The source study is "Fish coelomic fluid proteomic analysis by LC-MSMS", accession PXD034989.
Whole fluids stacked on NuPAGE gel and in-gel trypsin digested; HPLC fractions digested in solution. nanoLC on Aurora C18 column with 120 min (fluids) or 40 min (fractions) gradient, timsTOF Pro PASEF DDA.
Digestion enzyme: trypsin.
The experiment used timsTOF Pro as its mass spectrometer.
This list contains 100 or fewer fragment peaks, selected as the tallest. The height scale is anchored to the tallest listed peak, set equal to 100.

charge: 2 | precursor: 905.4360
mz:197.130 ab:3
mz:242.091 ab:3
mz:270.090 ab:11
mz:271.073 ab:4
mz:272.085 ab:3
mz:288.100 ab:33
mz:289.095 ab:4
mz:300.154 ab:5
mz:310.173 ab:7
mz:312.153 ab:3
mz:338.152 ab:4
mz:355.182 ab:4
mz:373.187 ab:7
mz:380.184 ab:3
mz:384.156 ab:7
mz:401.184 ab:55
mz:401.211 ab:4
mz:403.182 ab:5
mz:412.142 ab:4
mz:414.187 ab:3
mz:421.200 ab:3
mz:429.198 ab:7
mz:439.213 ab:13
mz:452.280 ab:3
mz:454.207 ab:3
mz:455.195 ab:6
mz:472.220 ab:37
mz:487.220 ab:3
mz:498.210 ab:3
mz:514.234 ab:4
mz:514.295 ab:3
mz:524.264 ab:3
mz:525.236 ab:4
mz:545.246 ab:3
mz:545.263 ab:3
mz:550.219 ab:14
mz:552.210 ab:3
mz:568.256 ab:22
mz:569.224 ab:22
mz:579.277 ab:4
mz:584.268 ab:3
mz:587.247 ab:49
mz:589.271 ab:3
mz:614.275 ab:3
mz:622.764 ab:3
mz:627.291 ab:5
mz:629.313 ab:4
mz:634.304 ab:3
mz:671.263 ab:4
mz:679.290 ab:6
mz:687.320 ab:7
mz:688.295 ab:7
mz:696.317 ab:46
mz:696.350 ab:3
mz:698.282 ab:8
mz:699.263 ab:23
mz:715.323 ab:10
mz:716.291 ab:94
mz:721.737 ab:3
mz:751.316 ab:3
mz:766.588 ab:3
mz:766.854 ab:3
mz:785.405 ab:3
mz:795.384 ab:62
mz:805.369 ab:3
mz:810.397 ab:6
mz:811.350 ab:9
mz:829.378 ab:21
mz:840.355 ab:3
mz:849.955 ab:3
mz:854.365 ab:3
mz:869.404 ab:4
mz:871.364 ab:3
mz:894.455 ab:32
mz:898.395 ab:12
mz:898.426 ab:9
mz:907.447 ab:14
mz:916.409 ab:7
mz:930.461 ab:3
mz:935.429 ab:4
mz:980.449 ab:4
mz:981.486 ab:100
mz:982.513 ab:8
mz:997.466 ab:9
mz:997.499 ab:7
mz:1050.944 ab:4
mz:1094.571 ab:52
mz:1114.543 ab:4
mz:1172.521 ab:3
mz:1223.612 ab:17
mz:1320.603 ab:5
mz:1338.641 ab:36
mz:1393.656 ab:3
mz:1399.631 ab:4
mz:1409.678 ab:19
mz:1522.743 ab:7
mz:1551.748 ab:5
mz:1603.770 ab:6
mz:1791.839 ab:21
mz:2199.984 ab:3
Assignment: M(ox)NPLDEISVVQEEYK, tentative; or M(ox)NLPDEISVVQEEYK, speculative
The peaks leave doubt about the order of one residue pair.
Interpreted peaks, assuming the first:
310.173 → y2
439.213 → y3
454.207 → b4-H2O
455.195 → b4-NH3
472.220 → b4
568.256 → y4
587.247 → b5
679.290 → y5-NH3
688.295 → a6
696.317 → y5
698.282 → b6-H2O
699.263 → b6-NH3
716.291 → b6
795.384 → y6
829.378 → b7
894.455 → y7
898.395 → b8-H2O
916.409 → b8
981.486 → y8
997.466 → b9-H2O
1094.571 → y9
1114.543 → b10
1223.612 → y10
1338.641 → y11